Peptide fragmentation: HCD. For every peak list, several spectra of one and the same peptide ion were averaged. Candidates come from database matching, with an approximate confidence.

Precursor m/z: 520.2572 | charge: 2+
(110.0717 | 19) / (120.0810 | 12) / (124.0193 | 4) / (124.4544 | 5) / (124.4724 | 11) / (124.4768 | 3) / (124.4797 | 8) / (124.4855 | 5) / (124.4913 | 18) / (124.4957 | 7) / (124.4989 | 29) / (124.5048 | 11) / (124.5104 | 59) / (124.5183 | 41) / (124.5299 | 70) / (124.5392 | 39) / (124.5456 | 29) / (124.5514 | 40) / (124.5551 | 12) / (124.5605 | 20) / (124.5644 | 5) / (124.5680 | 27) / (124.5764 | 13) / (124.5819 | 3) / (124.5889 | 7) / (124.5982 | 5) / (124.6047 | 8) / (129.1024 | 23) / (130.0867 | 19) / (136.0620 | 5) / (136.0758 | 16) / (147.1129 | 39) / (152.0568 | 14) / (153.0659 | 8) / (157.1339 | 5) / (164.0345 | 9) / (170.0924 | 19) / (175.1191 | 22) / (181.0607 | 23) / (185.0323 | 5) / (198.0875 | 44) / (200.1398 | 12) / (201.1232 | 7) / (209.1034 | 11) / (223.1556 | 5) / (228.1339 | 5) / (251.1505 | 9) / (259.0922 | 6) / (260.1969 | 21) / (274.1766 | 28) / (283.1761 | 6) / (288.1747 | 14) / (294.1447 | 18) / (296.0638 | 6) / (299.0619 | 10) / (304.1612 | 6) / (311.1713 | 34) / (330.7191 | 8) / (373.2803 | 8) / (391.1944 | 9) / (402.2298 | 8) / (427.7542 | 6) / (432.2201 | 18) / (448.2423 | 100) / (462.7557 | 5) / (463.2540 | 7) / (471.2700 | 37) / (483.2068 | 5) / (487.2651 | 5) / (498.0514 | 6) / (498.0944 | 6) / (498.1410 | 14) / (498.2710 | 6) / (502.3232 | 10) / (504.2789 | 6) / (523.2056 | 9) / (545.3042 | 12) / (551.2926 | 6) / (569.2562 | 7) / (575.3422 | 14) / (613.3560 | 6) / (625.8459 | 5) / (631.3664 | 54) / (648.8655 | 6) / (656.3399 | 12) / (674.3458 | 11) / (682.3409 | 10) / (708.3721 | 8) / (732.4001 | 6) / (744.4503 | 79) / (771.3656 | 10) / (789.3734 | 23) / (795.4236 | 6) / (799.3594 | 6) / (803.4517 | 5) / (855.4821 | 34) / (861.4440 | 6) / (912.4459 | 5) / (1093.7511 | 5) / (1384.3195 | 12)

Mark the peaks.
147.1129,y1 +K
260.1969,y2 +I
373.2803,y3 +I
502.3232,y4 +E
631.3664,y5 +E
744.4503,y6 +L
296.0638,b2 +S[Phospho]Q
129.1024,y1-18
130.0867,y1-17
613.3560,y5-18
855.4821,y7-17
427.7542,y7-18^2
198.0875,b2-98
311.1713,b3-98
569.2562,b5-98
682.3409,b6-98
795.4236,b7-98
471.2700,prec-98^2

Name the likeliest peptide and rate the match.
S[Phospho]QLEEIIK (confidence 99%)

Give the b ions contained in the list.
b2.